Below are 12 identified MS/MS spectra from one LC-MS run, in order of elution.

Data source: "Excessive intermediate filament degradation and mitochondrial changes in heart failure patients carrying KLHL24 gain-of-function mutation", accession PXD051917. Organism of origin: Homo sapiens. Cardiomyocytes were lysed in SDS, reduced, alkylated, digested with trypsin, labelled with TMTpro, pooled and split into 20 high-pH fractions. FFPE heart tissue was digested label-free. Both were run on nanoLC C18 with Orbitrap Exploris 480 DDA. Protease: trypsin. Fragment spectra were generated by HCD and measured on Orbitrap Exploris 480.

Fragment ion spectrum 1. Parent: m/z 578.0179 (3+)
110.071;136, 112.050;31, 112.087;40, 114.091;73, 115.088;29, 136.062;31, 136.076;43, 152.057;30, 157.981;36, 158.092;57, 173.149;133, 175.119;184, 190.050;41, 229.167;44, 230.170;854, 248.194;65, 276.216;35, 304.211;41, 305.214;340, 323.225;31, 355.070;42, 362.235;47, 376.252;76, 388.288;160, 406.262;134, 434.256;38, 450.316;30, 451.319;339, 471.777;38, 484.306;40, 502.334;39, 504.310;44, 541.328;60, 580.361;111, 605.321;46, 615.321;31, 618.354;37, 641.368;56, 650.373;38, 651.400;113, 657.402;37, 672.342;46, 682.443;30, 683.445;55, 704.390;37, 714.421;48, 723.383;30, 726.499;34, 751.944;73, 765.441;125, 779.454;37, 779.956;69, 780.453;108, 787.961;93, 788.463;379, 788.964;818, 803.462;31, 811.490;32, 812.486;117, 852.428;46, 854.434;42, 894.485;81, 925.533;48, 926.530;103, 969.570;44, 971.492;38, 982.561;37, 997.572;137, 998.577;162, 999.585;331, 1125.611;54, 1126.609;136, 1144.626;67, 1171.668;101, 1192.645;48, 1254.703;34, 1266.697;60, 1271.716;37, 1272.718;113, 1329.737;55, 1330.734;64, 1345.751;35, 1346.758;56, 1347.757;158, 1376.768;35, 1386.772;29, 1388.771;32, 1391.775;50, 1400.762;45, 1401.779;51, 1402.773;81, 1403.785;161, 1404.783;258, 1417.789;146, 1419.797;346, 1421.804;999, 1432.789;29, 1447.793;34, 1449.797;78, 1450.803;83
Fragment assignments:
305.21  tag ion
451.32  y_1
406.26  b_1
765.44  y_4
651.40  y_3
580.36  y_2
894.49  y_5
541.33  b_4++
641.37  b_6++
484.31  b_3++
Putative peptide: [TMTpro]-TK[TMTpro]ENAEK[TMTpro] - very likely

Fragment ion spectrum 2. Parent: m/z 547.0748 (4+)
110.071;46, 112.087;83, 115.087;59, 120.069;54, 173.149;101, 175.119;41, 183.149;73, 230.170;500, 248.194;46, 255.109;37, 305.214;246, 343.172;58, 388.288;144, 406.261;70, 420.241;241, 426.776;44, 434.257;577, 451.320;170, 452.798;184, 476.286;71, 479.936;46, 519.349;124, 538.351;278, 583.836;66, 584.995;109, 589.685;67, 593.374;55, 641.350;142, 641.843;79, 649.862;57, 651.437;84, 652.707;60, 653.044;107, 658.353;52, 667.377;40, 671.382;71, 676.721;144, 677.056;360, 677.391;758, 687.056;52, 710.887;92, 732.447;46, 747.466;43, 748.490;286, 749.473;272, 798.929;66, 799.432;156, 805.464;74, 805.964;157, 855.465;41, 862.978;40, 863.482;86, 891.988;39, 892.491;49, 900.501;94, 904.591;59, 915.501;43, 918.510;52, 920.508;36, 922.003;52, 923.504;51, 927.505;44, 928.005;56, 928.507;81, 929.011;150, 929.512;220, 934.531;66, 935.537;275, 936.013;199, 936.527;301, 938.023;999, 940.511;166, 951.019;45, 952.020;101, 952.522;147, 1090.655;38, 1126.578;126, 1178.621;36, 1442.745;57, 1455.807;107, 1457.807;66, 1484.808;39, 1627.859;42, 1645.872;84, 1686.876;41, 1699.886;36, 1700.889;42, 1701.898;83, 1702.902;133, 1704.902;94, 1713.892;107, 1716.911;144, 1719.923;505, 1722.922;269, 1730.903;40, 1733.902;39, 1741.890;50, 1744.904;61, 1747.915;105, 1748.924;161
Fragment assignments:
748.49  y_4
538.35  y_2
305.21  tag ion
420.24  b_1
452.80  y_5++
451.32  y_1
641.35  b_6++
710.89  b_7-NH3++
651.44  y_3
112.09  imm. R-NH3
583.84  b_5++
904.59  y_5
479.94  b_7+++
426.78  b_2++
667.38  y_9++
1090.66  y_7
Putative peptide: [TMTpro]-DK[TMTpro]QDADRPLSK[TMTpro] - very likely

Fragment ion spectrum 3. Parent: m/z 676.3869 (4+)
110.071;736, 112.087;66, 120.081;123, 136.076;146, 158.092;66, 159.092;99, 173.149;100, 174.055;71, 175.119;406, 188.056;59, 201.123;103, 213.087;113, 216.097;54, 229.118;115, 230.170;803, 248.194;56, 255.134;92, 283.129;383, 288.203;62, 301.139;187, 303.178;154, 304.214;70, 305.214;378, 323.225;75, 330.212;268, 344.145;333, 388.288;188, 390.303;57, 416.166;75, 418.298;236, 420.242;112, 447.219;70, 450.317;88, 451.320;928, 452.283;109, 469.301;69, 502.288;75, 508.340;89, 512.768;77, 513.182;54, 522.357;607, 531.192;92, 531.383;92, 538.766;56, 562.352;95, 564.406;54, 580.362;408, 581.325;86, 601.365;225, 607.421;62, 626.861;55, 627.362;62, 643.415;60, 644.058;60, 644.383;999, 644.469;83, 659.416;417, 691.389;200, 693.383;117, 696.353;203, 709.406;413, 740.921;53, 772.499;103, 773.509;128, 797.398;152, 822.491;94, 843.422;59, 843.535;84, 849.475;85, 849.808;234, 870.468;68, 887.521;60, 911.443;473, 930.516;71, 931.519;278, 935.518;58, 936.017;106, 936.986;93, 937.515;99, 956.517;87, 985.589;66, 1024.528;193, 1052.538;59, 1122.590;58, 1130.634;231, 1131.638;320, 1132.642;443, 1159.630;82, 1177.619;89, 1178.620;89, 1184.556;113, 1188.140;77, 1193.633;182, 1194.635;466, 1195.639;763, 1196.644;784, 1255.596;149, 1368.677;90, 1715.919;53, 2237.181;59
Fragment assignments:
175.12  y_1
305.21  tag ion
691.39  b_6++
159.09  imm. W
304.21  y_2++
469.30  b_3++
112.09  imm. R-NH3
158.09  y_1-NH3
607.42  y_2
627.36  b_5++ iso1
626.86  b_5++
740.92  b_7++
Putative peptide: [TMTpro]-K[TMTpro]AEWEEVTNTAVEK[TMTpro]R - very likely

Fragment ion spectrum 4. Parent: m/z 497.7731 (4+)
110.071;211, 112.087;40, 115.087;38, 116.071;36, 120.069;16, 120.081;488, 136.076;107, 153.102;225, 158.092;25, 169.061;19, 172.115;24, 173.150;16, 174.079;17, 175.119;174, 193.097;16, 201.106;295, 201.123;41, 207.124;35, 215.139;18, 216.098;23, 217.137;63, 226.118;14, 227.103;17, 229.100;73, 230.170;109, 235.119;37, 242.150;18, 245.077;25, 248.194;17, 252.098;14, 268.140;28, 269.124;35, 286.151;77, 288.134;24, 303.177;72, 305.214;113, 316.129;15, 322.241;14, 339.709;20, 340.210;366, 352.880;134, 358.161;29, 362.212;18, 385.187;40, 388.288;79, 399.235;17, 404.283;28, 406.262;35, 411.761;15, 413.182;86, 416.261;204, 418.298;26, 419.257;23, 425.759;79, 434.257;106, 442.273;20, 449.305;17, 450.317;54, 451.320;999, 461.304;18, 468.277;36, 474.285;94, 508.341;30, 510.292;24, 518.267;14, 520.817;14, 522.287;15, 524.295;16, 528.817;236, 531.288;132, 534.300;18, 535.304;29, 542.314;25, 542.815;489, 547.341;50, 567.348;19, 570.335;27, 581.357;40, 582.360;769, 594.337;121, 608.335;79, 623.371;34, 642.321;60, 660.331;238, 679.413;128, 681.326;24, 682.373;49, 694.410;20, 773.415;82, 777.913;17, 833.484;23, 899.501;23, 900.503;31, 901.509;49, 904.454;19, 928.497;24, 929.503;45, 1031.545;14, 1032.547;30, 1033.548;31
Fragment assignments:
542.82  b_6++
120.08  imm. F
660.33  y_5
110.07  imm. H
416.26  y_3
175.12  y_1
531.29  y_4
305.21  tag ion
434.26  b_1
474.29  b_5++
773.42  y_6
608.34  b_7++
425.76  b_4++
286.15  y_2-NH3
303.18  y_2
642.32  y_5-H2O
547.34  b_2
112.09  imm. R-NH3
406.26  a_1
358.16  int IED
158.09  y_1-NH3
833.48  b_4-NH3
694.41  b_3
904.45  y_7
534.30  b_6-NH3++
362.21  b_6+++
777.91  y_12++
399.24  y_3-NH3
Putative peptide: [TMTpro]-ELFRPHMIEDIQR - near certain

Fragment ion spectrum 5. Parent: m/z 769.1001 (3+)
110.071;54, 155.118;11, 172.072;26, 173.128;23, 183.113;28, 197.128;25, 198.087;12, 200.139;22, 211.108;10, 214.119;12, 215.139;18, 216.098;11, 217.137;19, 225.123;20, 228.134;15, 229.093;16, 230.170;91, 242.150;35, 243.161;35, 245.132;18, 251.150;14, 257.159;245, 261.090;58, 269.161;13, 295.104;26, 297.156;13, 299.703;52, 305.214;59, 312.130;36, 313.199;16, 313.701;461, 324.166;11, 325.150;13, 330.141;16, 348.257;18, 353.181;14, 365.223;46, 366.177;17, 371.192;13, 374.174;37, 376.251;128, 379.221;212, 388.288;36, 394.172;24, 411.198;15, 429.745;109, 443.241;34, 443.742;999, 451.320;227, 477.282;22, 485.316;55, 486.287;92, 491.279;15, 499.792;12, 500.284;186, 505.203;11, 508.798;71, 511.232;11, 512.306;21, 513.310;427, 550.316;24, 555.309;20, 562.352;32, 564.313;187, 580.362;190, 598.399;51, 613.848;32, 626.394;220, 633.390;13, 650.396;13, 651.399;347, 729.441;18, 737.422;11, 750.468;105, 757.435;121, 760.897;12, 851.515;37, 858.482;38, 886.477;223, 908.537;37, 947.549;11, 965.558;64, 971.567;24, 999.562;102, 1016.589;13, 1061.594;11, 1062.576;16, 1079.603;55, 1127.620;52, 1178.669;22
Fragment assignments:
443.74  b_5++
313.70  b_3++
513.31  b_2
651.40  y_3
257.16  b_2++
451.32  y_1
886.48  b_5
626.39  b_3
379.22  b_4++
580.36  y_2
564.31  b_7++
500.28  b_6++
376.25  b_1
757.44  b_4
750.47  y_4
999.56  b_6
965.56  y_7
305.21  tag ion
261.09  int ME
485.32  a_2
1079.60  y_8
110.07  imm. H
1127.62  b_7
598.40  a_3
858.48  a_5
374.17  int LME
908.54  y_6
851.52  y_5
242.15  int IQ
613.85  b_8++
562.35  y_2-H2O
172.07  int NG
971.57  a_6
200.14  int QV-CO
1178.67  y_9
555.31  b_7-H2O++
217.14  int LM-CO
729.44  a_4
245.13  int LM
348.26  a_1
330.14  int NGGT
229.09  int NGG
1062.58  y_8-NH3
491.28  b_6-H2O++
228.13  int QV
251.15  int HL
353.18  int EIQ-H2O
371.19  int EIQ
633.39  y_3-H2O
214.12  int VN
198.09  int GGT-H2O
216.10  int GGT
511.23  int HLME
1061.59  y_8-H2O
947.55  y_7-H2O
Putative peptide: [TMTpro]-AHLMEIQVNGGTVAEK[TMTpro] - near certain

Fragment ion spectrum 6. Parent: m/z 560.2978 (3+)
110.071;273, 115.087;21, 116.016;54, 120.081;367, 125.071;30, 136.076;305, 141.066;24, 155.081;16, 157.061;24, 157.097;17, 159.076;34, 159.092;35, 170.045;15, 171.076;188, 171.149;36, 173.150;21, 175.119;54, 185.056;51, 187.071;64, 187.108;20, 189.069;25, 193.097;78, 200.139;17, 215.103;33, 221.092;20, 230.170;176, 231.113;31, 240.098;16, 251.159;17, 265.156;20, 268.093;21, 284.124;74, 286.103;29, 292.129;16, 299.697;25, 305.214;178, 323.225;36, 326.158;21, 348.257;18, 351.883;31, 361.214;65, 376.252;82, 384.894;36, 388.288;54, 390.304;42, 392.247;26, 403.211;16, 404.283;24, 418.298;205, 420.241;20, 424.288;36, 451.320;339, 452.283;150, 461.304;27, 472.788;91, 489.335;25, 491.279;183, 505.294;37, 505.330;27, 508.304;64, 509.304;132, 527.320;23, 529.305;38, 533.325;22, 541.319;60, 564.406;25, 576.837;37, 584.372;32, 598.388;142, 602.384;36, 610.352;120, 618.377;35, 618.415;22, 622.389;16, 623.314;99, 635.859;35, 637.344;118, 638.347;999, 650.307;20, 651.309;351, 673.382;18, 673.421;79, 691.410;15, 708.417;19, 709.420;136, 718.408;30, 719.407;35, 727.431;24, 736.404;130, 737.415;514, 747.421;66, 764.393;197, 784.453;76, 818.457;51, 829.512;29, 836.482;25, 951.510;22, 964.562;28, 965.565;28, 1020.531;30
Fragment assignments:
120.08  imm. F
651.31  b_3
451.32  y_1
764.39  b_4
491.28  b_2
305.21  tag ion
598.39  y_2
709.42  y_3-H2O
623.31  a_3
376.25  b_1
784.45  y_4
299.70  y_2++
727.43  y_3
348.26  a_1
Putative peptide: [TMTpro]-ADC[Carbamidomethyl]LMGEFK[TMTpro] - near certain

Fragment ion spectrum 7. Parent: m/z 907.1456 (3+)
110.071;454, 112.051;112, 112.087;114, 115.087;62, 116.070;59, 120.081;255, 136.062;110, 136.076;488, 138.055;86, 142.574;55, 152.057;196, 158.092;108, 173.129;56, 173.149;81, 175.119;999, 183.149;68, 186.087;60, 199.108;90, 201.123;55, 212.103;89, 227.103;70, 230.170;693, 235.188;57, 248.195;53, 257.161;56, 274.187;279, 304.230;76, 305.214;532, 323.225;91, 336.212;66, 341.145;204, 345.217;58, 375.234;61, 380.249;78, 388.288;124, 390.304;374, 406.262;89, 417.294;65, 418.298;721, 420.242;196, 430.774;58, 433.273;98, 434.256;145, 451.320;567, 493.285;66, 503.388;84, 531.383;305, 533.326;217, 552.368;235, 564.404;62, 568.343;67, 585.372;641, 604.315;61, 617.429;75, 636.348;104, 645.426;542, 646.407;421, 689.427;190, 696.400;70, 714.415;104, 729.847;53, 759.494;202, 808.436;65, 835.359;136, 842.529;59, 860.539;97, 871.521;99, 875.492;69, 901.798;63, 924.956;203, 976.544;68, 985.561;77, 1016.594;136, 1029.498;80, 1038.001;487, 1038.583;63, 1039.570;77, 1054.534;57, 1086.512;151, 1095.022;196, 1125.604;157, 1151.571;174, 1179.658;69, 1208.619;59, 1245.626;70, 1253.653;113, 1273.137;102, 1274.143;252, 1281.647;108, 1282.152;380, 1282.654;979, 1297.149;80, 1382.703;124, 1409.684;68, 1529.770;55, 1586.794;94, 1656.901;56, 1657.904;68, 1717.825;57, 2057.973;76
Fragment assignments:
175.12  y_1
418.30  b_1
585.37  y_5
645.43  b_3
305.21  tag ion
1038.00  y_18++
390.30  a_1
531.38  b_2
274.19  y_2
120.08  imm. F
341.15  int NPE
924.96  y_16++
1095.02  y_19++
1151.57  y_20++
1125.60  y_10-NH3
1086.51  y_19-NH3++
1382.70  y_12-NH3
112.09  imm. R-NH3
1253.65  y_11-NH3
158.09  y_1-NH3
714.42  y_6
871.52  b_5
1586.79  y_14-NH3
199.11  int PE-CO
212.10  int NP
503.39  a_2
1029.50  y_18-NH3++
985.56  b_6
2057.97  y_18-NH3
617.43  a_3
227.10  int PE
696.40  y_6-H2O
568.34  y_5-NH3
375.23  y_3
186.09  int GQ
1717.83  y_15-NH3
173.13  int TV-CO
257.16  y_2-NH3
201.12  int TV
1529.77  y_13-NH3
Putative peptide: [TMTpro]-LINPENMGFEQSGQREPLTVR - near certain

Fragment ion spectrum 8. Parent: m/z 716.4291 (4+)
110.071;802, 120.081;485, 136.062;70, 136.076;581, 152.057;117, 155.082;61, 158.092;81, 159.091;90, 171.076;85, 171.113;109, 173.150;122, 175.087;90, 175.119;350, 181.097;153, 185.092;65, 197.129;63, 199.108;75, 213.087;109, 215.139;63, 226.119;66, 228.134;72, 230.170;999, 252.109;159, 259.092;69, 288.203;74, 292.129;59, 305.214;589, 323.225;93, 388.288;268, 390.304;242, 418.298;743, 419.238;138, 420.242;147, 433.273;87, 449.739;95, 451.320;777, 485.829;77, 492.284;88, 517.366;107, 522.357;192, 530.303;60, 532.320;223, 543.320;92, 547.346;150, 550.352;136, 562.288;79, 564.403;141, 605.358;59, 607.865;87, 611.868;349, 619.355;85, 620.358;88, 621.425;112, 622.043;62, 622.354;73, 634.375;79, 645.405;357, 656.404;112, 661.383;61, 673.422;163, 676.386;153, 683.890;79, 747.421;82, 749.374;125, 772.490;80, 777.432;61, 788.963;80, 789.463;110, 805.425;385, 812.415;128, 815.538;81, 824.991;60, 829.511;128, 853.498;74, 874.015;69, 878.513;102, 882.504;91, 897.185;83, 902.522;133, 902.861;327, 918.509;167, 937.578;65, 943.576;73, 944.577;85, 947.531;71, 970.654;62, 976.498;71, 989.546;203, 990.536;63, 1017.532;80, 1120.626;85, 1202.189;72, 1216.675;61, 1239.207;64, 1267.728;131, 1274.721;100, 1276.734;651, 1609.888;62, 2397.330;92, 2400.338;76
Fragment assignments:
451.32  y_1
418.30  b_1
305.21  tag ion
805.43  b_4
390.30  a_1
989.55  b_6
918.51  b_5
676.39  b_3
547.35  b_2
550.35  y_4++
882.50  b_10++
607.87  y_5++
485.83  y_3++
937.58  y_8++
990.54  b_12++
970.65  y_3
1216.68  b_8
777.43  a_4
824.99  b_9++
Putative peptide: [TMTpro]-LEEELANLK[TMTpro]DESK[TMTpro]K[TMTpro] - near certain

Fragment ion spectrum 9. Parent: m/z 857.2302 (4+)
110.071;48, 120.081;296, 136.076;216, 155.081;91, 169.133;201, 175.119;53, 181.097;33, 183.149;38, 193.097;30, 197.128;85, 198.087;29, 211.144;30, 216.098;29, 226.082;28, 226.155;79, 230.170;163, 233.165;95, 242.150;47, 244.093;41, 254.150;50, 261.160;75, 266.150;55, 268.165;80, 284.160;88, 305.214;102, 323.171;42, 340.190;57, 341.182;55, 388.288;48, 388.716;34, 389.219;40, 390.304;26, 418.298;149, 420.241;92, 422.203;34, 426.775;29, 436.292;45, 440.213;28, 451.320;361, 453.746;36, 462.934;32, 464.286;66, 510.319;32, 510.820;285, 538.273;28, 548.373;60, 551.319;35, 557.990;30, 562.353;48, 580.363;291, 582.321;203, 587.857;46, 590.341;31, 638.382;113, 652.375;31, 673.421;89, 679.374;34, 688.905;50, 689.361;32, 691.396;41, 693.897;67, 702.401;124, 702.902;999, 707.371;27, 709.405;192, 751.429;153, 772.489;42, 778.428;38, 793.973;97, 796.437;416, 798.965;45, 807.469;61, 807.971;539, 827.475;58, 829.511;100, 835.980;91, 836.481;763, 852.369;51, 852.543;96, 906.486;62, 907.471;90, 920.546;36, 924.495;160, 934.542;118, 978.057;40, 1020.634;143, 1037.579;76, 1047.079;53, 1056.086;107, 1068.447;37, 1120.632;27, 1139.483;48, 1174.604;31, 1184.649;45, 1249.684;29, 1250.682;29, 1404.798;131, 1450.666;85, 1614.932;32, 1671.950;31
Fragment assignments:
702.90  b_8++
836.48  b_11++
807.97  b_10++
796.44  y_4
451.32  y_1
120.08  imm. F
580.36  y_2
510.82  b_4++
169.13  int PV-CO
709.41  y_3
924.50  y_5
751.43  b_9++
1020.63  b_4
1404.80  b_8
934.54  b_13++
638.38  b_7++
1056.09  b_16-H2O++
305.21  tag ion
852.54  b_2
233.17  int IF-CO
420.24  b_1
155.08  int PG
907.47  y_5-NH3
284.16  int PVS
197.13  int PV
268.17  int PLG
1037.58  y_6
261.16  int IF
693.90  b_8-H2O++
464.29  int PLGPV
906.49  y_14++
827.48  b_11-H2O++
266.15  int PAP
341.18  int GPVS
254.15  int GPV
562.35  y_2-H2O
242.15  int LQ
587.86  b_6++
1184.65  y_7
798.97  b_10-H2O++
323.17  int PAPG
691.40  y_3-H2O
389.22  int FLQ
978.06  b_14++
778.43  y_4-H2O
183.15  int PL-CO
453.75  y_5-H2O++
551.32  int PLGPVS
1614.93  b_10
1671.95  b_11
211.14  int PL
198.09  int QS-H2O
216.10  int QS
426.78  b_2++
Putative peptide: [TMTpro]-DK[TMTpro]PAPGTEPLGPVSSSIFLQSEEK[TMTpro] - near certain

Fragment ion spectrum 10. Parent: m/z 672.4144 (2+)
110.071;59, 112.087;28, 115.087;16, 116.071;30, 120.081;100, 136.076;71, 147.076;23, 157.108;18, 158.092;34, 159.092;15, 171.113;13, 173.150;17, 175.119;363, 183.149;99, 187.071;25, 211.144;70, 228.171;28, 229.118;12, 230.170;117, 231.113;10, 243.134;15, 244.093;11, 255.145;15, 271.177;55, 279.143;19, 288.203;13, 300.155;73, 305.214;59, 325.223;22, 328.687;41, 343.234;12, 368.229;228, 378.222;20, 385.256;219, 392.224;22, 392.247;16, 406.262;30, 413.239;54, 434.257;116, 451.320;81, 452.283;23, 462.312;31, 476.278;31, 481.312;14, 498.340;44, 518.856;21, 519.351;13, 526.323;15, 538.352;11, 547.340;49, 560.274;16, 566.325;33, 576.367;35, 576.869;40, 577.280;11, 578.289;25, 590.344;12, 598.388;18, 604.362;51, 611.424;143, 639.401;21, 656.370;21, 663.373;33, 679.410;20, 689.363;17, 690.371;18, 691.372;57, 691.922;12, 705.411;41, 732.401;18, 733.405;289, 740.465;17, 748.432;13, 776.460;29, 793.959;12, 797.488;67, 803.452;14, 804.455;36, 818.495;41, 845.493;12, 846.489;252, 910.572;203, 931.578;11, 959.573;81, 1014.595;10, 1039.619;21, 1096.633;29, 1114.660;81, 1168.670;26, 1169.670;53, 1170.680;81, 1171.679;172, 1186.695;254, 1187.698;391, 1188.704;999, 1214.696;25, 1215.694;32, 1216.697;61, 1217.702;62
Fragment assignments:
175.12  y_1
733.41  b_4
846.49  b_5
368.23  y_3-NH3
385.26  y_3
910.57  y_8
611.42  y_5
434.26  b_1
959.57  b_6
300.16  int LGE
797.49  y_7
305.21  tag ion
271.18  y_2-NH3
413.24  int LGEL
604.36  b_3
547.34  b_2
498.34  y_4
818.50  a_5
705.41  a_4
576.37  a_3
158.09  y_1-NH3
406.26  a_1
112.09  imm. R-NH3
157.11  y_1-H2O
740.47  y_6
481.31  y_4-NH3
519.35  a_2
288.20  y_2
931.58  a_6
Putative peptide: [TMTpro]-ELGELIPLR - near certain

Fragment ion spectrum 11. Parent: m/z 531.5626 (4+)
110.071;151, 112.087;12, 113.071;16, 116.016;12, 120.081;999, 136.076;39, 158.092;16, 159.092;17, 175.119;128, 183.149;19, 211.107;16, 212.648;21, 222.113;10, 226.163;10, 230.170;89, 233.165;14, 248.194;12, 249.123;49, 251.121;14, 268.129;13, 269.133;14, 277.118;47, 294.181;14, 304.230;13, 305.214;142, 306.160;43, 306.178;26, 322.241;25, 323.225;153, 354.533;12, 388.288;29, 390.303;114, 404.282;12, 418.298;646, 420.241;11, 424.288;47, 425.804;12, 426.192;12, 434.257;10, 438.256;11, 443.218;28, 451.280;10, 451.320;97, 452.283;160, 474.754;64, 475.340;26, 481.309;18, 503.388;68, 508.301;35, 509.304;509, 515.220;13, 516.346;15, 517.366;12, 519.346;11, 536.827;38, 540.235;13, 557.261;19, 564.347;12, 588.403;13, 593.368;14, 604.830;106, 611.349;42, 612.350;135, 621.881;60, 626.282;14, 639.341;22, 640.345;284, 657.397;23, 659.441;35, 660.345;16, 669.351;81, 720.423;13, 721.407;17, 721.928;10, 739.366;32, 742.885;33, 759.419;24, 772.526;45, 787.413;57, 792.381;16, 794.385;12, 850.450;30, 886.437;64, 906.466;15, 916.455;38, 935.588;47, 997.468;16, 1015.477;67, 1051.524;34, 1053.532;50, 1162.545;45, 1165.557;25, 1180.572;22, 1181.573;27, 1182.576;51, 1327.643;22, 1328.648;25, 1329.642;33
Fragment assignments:
110.07  imm. H
305.21  tag ion
451.32  y_1
621.88  b_9++
935.59  b_6
772.53  b_5
611.35  y_2
136.08  imm. Y
536.83  b_7++
659.44  b_4
306.18  y_2++
657.40  b_10++
593.37  b_8++
588.40  b_3
404.28  b_1
517.37  b_2
226.16  y_1++
Putative peptide: [TMTpro]-VLAAIYHLGAAGAC[Carbamidomethyl]K[TMTpro] - very likely

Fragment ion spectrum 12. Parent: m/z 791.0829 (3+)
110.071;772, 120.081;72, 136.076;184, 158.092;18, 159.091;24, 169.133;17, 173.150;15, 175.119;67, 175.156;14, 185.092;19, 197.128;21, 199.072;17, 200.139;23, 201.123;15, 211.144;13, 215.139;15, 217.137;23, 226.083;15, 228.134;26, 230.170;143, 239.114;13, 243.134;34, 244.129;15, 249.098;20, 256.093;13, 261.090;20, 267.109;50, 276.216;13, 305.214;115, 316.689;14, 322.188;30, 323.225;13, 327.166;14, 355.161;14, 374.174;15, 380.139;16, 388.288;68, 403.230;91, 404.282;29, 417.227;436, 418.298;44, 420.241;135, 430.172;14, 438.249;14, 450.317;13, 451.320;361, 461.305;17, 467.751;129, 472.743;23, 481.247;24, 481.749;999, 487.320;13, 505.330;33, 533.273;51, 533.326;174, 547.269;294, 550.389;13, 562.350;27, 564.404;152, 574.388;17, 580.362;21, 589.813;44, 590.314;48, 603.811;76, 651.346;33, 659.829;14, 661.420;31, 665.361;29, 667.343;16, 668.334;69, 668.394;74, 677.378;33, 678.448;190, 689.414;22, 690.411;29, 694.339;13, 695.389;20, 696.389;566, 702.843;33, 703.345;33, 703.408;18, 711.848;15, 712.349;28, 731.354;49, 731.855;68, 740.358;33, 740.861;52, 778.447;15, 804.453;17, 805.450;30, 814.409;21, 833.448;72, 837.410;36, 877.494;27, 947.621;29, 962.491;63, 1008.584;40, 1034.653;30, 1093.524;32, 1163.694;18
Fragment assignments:
305.21  tag ion
120.08  imm. F
175.12  y_1
740.86  y_13-NH3++ iso1
418.30  b_1
505.33  b_2
740.36  y_13-NH3++
322.19  y_2
665.36  y_5
690.41  b_4
562.35  b_3
158.09  y_1-NH3
804.45  b_5
778.45  y_6
487.32  b_2-H2O
Putative peptide: [TMTpro]-LSGQNAMGSQDSLLEITFR - very likely